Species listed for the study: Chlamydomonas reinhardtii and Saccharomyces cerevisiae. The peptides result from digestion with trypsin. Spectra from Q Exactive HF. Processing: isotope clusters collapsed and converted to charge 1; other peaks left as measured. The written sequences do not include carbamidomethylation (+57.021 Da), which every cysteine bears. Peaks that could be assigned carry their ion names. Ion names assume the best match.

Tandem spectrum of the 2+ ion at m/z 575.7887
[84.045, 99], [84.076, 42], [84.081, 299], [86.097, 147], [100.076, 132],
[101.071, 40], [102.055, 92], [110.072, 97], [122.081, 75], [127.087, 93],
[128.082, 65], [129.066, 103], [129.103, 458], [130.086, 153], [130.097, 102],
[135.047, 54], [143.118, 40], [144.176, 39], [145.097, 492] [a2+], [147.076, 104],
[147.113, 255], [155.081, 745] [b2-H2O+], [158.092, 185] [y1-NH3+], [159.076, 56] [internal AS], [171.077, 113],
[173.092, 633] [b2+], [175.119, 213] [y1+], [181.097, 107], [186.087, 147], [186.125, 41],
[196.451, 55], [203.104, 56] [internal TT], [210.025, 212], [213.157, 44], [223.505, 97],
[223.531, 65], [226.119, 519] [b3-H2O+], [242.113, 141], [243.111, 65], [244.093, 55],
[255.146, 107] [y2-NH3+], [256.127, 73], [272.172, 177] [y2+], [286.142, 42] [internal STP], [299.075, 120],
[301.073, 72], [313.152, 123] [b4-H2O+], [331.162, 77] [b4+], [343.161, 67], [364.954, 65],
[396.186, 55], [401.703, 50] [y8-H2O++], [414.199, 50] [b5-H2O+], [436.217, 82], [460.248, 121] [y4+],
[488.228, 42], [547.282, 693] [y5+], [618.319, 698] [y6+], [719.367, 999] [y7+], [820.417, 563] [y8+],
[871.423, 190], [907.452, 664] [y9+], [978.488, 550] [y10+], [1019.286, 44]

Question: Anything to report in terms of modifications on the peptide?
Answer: Nope.

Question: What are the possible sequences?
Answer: ATASTTASSTPR
Match probability: 0.99
Other contenders: none

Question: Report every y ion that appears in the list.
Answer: y1, y2, y4, y5, y6, y7, y8, y9 and y10.

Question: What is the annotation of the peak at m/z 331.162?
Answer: m/z 331.162 represents b4+, namely the first 4 residues (ATAS), charge 1+.